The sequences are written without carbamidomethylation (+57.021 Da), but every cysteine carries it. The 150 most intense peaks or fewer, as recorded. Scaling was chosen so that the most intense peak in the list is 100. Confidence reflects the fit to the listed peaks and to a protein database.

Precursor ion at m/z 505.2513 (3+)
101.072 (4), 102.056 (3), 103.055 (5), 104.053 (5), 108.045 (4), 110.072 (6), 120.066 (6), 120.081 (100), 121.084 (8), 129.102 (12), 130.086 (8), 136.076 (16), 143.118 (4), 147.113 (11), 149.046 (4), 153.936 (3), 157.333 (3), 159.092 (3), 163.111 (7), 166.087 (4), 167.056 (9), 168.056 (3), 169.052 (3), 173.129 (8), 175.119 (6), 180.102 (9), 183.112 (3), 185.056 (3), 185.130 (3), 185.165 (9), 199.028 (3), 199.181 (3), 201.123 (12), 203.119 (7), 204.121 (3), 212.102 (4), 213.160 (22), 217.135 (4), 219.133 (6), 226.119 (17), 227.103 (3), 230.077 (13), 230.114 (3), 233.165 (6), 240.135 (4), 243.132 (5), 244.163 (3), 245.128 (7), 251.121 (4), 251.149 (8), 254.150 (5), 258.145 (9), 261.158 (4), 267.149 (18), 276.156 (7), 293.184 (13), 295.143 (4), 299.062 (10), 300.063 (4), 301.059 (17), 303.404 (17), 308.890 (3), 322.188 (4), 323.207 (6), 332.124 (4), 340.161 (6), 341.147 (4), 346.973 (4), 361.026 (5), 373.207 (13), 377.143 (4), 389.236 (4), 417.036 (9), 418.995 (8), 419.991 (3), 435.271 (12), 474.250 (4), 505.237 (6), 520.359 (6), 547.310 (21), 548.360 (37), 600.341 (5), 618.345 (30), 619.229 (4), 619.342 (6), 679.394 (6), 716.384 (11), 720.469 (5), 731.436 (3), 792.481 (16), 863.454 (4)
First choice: DNFMAGFIAGTLEK 99%
Calculated monoisotopic mass: 1512.7283 Da
Matched intensity: 33%
Observed mass: 1512.732 Da
Fragment ions: 147.113 [y1] | 276.156 [y2] | 389.236 [y3] | 547.310 [y5] | 618.345 [y6] | 731.436 [y7] | 230.077 [b2] | 377.143 [b3] | 129.102 [y1-H2O] | 130.086 [y1-NH3] | 258.145 [y2-H2O] | 600.341 [y6-H2O] | 619.229 [b6-NH3] | 212.102 [internal AGT-H2O] | 230.114 [internal AGT] | 102.056 [immonium E] | 104.053 [immonium M] | 120.081 [immonium F] | 121.084 [immonium F 13C]

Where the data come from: Enzyme used for proteolysis: trypsin. The experiment used HCD for fragmentation.